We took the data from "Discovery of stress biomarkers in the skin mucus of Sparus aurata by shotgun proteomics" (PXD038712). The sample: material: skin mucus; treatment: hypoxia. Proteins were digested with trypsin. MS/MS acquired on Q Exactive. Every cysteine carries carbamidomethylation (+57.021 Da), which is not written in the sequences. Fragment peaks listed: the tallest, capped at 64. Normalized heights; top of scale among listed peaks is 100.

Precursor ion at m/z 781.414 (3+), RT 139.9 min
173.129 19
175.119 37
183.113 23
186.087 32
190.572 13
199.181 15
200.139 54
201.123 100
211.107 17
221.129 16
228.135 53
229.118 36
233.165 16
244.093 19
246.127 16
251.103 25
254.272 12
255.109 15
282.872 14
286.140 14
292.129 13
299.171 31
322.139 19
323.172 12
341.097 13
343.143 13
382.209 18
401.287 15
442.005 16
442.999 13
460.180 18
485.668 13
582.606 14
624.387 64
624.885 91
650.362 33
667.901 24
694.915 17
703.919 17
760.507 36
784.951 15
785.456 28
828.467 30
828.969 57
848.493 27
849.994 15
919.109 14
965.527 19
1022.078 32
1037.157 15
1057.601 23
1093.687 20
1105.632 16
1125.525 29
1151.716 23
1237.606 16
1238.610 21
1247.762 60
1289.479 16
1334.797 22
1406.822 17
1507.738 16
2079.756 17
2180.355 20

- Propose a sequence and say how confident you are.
  DLGQCISYASPGPHVFLVIIR
How sure: 99%
Close rivals: none found

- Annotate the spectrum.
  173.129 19 none
175.119 37 y_1
183.113 23 none
186.087 32 none
190.572 13 none
199.181 15 none
200.139 54 none
201.123 100 a_2
211.107 17 b_2-H2O
221.129 16 none
228.135 53 none
229.118 36 b_2
233.165 16 none
244.093 19 none
246.127 16 none
251.103 25 none
254.272 12 none
255.109 15 none
282.872 14 none
286.140 14 b_3
292.129 13 none
299.171 31 internal LGQ
322.139 19 internal SYA
323.172 12 none
341.097 13 none
343.143 13 none
382.209 18 none
401.287 15 y_3
442.005 16 none
442.999 13 none
460.180 18 none
485.668 13 none
582.606 14 none
624.387 64 y_11²⁺
624.885 91 y_11²⁺ isotope
650.362 33 none
667.901 24 y_12²⁺
694.915 17 none
703.919 17 none
760.507 36 y_6
784.951 15 y_14²⁺
785.456 28 y_14²⁺ isotope
828.467 30 y_15²⁺
828.969 57 y_15²⁺ isotope
848.493 27 none
849.994 15 none
919.109 14 none
965.527 19 none
1022.078 32 none
1037.157 15 none
1057.601 23 none
1093.687 20 y_9
1105.632 16 none
1125.525 29 none
1151.716 23 none
1237.606 16 none
1238.610 21 none
1247.762 60 y_11
1289.479 16 none
1334.797 22 y_12
1406.822 17 none
1507.738 16 none
2079.756 17 none
2180.355 20 none

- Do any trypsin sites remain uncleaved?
  Zero missed sites.

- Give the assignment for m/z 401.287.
  It is y_3 at m/z 401.287: the last 3 residues (IIR), charge 1+.